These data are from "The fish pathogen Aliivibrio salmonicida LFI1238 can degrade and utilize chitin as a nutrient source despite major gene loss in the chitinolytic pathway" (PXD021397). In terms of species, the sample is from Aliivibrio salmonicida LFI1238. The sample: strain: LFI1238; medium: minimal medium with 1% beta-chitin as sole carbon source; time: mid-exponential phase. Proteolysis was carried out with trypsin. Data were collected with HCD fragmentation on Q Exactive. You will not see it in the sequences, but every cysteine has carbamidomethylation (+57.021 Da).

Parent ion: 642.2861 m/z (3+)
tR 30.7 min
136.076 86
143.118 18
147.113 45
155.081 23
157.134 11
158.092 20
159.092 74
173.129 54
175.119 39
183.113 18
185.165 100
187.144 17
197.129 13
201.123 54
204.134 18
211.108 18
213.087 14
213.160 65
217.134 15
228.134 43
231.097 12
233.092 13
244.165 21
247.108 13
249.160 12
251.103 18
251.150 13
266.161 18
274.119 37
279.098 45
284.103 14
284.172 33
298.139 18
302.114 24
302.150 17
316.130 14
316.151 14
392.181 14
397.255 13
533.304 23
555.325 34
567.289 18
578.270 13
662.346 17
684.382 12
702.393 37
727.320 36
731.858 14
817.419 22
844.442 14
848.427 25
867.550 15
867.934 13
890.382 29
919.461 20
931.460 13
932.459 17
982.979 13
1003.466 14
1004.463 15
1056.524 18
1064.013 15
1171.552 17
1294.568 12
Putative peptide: LSDWETDM[Oxidation]NDFGTLHK (confidence 0.99)
Error: +2.9 ppm
Intensity explained: 30%
Cleavages seen: 10 of 15
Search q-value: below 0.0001
Source protein: TonB-dependent iron-siderophore receptor (VSAL_I0137, B6EP95)
Organism: Aliivibrio salmonicida
Ion assignments:
* 147.113 = y1
* 159.092 = imm W
* 173.129 = a2
* 183.113 = b2-H2O
* 201.123 = b2
* 266.161 = y2-H2O
* 284.172 = y2
* 298.139 = b3-H2O
* 316.151 = b3
* 397.255 = y3
* 555.325 = y5
* 684.382 = y6-H2O
* 702.393 = y6
* 817.419 = y7
* 931.460 = y8
* 1294.568 = y11